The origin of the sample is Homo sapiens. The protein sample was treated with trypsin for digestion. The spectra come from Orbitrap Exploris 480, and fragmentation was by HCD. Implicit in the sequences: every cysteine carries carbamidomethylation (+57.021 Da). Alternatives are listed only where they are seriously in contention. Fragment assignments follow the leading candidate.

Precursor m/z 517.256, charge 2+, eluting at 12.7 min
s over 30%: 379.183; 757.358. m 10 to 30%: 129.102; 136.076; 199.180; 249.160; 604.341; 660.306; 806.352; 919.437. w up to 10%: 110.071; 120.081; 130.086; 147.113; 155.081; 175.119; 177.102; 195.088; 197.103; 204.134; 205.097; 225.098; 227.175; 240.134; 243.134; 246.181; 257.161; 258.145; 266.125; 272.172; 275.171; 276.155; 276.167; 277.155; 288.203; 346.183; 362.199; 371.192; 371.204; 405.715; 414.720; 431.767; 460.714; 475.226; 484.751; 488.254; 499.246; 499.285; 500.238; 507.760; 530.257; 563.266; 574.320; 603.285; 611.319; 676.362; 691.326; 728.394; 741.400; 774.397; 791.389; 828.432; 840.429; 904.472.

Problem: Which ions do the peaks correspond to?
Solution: immonium Y = 136.076, internal PG = 155.081, y1 = 175.119, a2 = 249.160, b2 = 277.155, y3 = 346.183, y8²⁺ = 379.183, y9²⁺ = 460.714, y4 = 475.226, b5 = 488.254, y6 = 603.285, y7 = 660.306, y8 = 757.358

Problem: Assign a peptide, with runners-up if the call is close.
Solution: LYPGGAENGR
How sure: high
Probable second peptide in the scan: ILDQSEAEK (2+), giving y1 = 147.113, b2 = 227.175, y2 = 276.155, y5 = 563.266, y6 = 691.326, y7 = 806.352, y8 = 919.437